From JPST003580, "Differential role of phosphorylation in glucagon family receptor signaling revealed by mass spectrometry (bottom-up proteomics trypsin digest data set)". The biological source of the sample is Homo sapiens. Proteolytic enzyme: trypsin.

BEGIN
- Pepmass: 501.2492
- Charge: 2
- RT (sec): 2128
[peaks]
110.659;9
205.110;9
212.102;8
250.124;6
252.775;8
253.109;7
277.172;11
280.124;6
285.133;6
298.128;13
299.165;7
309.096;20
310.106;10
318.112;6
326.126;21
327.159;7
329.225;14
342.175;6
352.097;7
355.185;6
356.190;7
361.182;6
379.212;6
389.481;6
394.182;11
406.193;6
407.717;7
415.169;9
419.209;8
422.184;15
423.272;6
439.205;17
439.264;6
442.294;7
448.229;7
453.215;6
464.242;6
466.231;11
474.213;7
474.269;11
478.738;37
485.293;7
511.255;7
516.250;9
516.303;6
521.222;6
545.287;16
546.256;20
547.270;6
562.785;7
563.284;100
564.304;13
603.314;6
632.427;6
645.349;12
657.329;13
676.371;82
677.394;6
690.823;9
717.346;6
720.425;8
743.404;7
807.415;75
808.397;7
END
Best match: (+57.02)-HMLPSGFR
Certainty: leaning
Other possibilities: H(+57.02)MLPSGFR (doubtful)
Source protein: Large ribosomal subunit protein eL32 (RPL32, P62910)
Precursor neutral mass: 1000.484 Da
Peak assignments, assuming the first:
| m/z | ion |
|---|---|
| 298.128 | a2 |
| 326.126 | b2 |
| 379.212 | y3 |
| 439.205 | b3 |
| 448.229 | y4-H2O |
| 466.231 | y4 |
| 545.287 | y5-H2O |
| 546.256 | y5-NH3 |
| 563.284 | y5 |
| 676.371 | y6 |
| 807.415 | y7 |